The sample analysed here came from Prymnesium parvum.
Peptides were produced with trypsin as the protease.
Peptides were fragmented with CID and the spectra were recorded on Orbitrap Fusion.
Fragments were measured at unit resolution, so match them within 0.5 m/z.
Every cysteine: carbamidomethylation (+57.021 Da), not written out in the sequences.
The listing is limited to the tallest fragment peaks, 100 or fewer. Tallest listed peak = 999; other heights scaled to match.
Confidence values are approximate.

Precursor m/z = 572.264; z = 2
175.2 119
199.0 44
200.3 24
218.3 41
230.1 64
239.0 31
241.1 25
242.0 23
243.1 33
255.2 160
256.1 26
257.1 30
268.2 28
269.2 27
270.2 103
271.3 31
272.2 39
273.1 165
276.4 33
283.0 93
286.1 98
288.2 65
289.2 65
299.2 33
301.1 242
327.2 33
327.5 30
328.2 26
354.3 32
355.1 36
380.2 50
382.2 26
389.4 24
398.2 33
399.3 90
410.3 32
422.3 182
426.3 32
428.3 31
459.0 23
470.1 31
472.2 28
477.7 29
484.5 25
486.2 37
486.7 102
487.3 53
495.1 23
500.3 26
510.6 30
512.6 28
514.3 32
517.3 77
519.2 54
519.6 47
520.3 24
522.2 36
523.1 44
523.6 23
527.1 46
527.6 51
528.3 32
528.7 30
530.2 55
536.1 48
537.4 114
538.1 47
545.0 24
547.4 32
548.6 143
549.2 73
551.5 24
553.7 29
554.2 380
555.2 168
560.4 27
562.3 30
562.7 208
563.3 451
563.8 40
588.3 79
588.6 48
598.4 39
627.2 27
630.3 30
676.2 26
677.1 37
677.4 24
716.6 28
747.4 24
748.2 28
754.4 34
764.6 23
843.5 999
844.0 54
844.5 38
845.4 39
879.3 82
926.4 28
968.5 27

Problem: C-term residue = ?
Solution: Lysine (K)

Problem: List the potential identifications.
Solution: GDGAPAEDAAAAK (very strong, 98%)

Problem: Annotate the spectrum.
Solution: 230.1 (b3), 273.1 (a4), 283.0 (b4-H2O), 301.1 (b4), 380.2 (b5-H2O), 398.2 (b5), 422.3 (y9(2+)), 486.7 (y11(2+)), 563.3 (prec-H2O(2+)), 598.4 (b7), 843.5 (y9), 926.4 (b11)